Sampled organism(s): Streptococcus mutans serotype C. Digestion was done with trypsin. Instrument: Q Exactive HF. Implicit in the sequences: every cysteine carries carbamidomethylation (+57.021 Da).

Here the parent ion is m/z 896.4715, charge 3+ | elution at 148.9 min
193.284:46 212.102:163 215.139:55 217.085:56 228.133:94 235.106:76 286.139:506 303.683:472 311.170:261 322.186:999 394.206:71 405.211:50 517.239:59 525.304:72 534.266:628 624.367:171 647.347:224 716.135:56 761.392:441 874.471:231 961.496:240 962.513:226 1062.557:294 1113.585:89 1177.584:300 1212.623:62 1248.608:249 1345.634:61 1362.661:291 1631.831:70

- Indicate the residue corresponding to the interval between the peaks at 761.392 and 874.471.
  Subtraction gives 113.079, which matches the residue mass of leucine or isoleucine (L/I) (113.084).

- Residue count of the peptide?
  Residue count: 25.

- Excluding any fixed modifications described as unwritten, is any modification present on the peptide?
  No reportable modification.

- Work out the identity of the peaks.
  - 322.186: y2+ +FR
- 534.266: y4+ +PD
- 647.347: y5+ +L
- 761.392: y6+ +N
- 874.471: y7+ +L
- 961.496: y8+ +S
- 1062.557: y9+ +T
- 1177.584: y10+ +D
- 1248.608: y11+ +A
- 1362.661: y12+ +N
- 1631.831: y15+ +GVL
- 286.139: b3+ +GLD
- 1113.585: b11+
- 517.239: y4-NH3+
- 1345.634: y12-NH3+
- 212.102: PN internal
- 215.139: TL internal
- 228.133: LN internal
- 311.170: PNV internal
- 525.304: PNVTL internal
- 624.367: PNVTLV internal

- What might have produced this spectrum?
  GLDFPNVTLVGVLNADTSLNLPDFR
Posterior probability: 0.99
Also possible: none

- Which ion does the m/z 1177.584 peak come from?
  m/z 1177.584 is identified as y10+, representing the last 10 residues (DTSLNLPDFR), charge 1+.